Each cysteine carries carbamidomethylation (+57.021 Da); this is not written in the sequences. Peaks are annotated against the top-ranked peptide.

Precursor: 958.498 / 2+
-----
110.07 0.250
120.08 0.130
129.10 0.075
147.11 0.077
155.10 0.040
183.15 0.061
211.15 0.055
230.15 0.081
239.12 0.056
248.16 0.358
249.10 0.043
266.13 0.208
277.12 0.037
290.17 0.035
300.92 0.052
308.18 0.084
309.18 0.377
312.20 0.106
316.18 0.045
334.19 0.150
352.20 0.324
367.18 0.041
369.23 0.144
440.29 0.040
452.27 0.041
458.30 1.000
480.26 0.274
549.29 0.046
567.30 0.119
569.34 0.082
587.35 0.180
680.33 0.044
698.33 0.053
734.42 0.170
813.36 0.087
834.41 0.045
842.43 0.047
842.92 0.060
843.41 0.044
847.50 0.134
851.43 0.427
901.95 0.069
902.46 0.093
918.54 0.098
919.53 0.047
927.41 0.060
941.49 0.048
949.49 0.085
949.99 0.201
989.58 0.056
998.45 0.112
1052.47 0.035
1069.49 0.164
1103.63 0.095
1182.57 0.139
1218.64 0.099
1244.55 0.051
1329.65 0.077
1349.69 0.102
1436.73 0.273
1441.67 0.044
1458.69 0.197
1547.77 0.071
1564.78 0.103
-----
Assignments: imm. H (110.07), imm. F (120.08), y1-H2O (129.10), y1 (147.11), int. PI-CO (183.15), int. PI (211.15), y2-H2O (230.15), int. TH (239.12), y2 (248.16), int. HQ (266.13), int. FE (277.12), int. PIT (312.20), b3-H2O (334.19), b3 (352.20), int. THQ (367.18), y4-H2O (440.29), a4 (452.27), y4 (458.30), b4 (480.26), b5-H2O (549.29), b5 (567.30), y5-H2O (569.34), y5 (587.35), b6-H2O (680.33), b6 (698.33), y6 (734.42), b7 (813.36), y15-H2O^2 (842.43), y15-H2O^2 M+1 (842.92), y7 (847.50), y15^2 (851.43), y16^2 (901.95), y16^2 M+1 (902.46), y8 (918.54), b8 (927.41), precursor-H2O^2 (949.49), y9 (989.58), b9 (998.45), b10 (1069.49), y10 (1103.63), b11 (1182.57), y11 (1218.64), b12 (1329.65), y12 (1349.69), y13 (1436.73), b13-NH3 (1441.67), b13 (1458.69), y14-NH3 (1547.77), y14 (1564.78)
Peptide: LTHQSMDNAALFEPITK (0.99)
Intensity explained: 84%
Cleavages seen: 15 of 16
Precursor neutral mass: 1914.981 Da

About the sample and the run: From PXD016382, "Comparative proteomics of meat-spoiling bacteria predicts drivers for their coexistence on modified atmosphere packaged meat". Conditions of this sample: material: bacterial cells; medium: meat simulation medium; time: exponential growth phase. Proteins were proteolysed with trypsin. Acquisition details: instrument Q Exactive HF-X, fragmentation HCD.